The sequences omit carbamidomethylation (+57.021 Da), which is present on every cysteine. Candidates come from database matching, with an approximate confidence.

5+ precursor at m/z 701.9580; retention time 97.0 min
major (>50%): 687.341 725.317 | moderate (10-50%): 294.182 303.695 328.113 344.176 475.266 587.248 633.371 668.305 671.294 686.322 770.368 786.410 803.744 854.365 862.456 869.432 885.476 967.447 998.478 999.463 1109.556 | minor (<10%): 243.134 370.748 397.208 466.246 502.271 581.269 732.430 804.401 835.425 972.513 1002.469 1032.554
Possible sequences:
* GSGDKPEVVEVPDDMKVPYAAVIHHEAEVIFK [90%]
Modifications: none
Monoisotopic mass: 3504.7599 Da
Precursor error: -1.8 ppm
Share of listed intensity explained: 34%
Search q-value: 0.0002
Source protein: Alpha-acetolactate decarboxylase (budA, A0AAX1K3A6)
Location: 59-90
Organism: Streptococcus mutans
Neutral mass: 3504.754 Da
Stretches of unproven order: G1-E7, P12-V17, P18-I23, H25-I30, F31-K32
Peaks accounted for: 294.182: y2 | 328.113: int(PDD) | 587.248: int(PDDMK) | 671.294: b7 | 770.368: b8 | 803.744: y21(3+) | 862.456: y15(2+) | 869.432: b9 | 972.513: y8 | 998.478: b10 | 1032.554: y18-H2O(2+) | 1109.556: y9

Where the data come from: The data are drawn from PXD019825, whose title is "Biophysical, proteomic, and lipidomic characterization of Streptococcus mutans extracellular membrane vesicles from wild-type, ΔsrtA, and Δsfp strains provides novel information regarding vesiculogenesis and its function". The sample originates from Streptococcus mutans serotype C. Experimental condition: material: cytoplasmic membrane; medium: Terleckyj defined medium; genotype: srtA deletion. The enzyme used for digestion was trypsin. MS/MS acquired on Q Exactive HF.